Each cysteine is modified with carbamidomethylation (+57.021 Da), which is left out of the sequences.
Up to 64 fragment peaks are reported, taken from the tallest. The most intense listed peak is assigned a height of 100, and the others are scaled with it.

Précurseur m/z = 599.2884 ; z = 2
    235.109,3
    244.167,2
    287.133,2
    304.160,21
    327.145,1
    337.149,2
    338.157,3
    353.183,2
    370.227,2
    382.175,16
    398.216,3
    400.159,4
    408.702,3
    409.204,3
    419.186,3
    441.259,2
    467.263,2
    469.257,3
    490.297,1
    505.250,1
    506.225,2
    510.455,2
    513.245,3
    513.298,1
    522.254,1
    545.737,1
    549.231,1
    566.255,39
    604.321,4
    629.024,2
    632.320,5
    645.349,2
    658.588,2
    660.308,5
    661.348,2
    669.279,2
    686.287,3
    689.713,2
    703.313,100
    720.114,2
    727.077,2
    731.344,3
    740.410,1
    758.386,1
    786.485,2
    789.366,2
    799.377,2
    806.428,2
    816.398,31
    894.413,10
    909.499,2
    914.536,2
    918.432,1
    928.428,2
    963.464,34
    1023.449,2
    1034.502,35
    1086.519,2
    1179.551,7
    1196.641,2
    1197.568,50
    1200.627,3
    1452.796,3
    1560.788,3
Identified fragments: y2 at 304.16; y3 at 419.19; y4 at 566.26; y5 at 703.31; y6 at 816.40; y6^2 at 408.70; y7 at 963.46; y8 at 1034.50; b2 at 235.11; b3 at 382.18; b5 at 632.32; b7 at 894.41; b8 at 1023.45; y2-NH3 at 287.13; y4-NH3 at 549.23; y5-NH3 at 686.29; y6-NH3 at 799.38; a5 at 604.32; parent at 1197.57; int FIH at 398.22; int HFD at 400.16; int AFIH at 469.26; int IHFD at 513.25; y6^2 M+1 at 409.20
Proposed sequence: YAFIHFDER
Estimated confidence: 99%
Mods: none | Formula: C57H76N14O15 | Calculated mass: 1196.5615 Da | Precursor mass error: +0.7 ppm | Explained intensity: 82% | Source protein: Heterogeneous nuclear ribonucleoprotein Q (Syncrip, Q7TMK9) | Specificity: one end was not made by the enzyme

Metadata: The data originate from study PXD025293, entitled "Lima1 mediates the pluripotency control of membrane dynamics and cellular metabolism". The sample is from Mus musculus. The study examines the role of Lima1 in mouse embryos and pluripotent stem cells, including its control by the naive pluripotency circuit and its function in membrane blebbing and mitochondrial energetics. This proteomics dataset identifies potential Lima1 interactors by proximity-dependent biotinylation followed by enrichment of biotinylated peptides. Sample conditions: treatment: proximity-dependent biotinylation of Lima1 interactors; extract: anti-biotin antibody enrichment of biotinylated peptides. The peptides come from proteins digested with trypsin. The spectra were recorded on timsTOF Pro. Fragments with a clear isotope pattern were recalculated as singly charged ions.